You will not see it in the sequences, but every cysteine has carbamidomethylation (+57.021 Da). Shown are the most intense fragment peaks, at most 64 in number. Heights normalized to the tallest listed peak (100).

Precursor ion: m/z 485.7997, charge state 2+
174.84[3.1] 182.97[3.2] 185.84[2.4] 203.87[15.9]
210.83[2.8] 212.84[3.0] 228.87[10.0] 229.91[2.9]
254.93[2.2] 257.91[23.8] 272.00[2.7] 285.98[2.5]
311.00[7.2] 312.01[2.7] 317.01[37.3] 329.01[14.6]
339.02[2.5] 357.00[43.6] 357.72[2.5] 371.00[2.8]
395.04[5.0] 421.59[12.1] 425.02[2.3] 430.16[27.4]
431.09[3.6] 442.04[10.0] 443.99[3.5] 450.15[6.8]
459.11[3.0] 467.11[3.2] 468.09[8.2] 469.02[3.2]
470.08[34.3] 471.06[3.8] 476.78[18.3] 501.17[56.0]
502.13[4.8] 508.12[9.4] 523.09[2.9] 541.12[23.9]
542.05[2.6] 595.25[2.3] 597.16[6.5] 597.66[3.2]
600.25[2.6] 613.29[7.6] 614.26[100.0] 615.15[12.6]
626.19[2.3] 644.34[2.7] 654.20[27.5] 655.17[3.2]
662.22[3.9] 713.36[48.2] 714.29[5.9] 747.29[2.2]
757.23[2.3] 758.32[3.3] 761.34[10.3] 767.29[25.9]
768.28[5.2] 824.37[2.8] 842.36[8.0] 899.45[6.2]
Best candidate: AGEVIAIIGK
Match confidence: very strong
PTMs: none
Elemental formula: C44H79N11O13
Backbone bonds with an ion: 8 of 9
Order taken from the database: G9-K10
Labelled peaks: {"614.26": "y6", "501.17": "y5", "713.36": "y7", "357.00": "b4", "317.01": "y3", "470.08": "b5", "654.20": "b7", "430.16": "y4", "767.29": "b8", "541.12": "b6", "257.91": "b3", "476.78": "parent-H2O(2+)", "203.87": "y2", "329.01": "a4", "615.15": "y6 M+1", "421.59": "y8(2+)", "842.36": "y8", "450.15": "y9(2+)", "899.45": "y9", "714.29": "y7 M+1", "768.28": "b8 M+1", "502.13": "y5 M+1", "471.06": "b5 M+1", "431.09": "y4 M+1", "655.17": "b7 M+1", "523.09": "b6-H2O", "542.05": "b6 M+1", "339.02": "b4-H2O", "626.19": "a7"}

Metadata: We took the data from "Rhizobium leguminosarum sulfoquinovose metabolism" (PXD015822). The biological source of the sample is Rhizobium cf. leguminosarum. The sample: material: whole cell lysate; treatment: sulfoquinovose. Proteins were digested with trypsin. Instrument used: LTQ Orbitrap Elite. Fragmentation used: CID. MS2 resolution: low (0.5 m/z tolerance).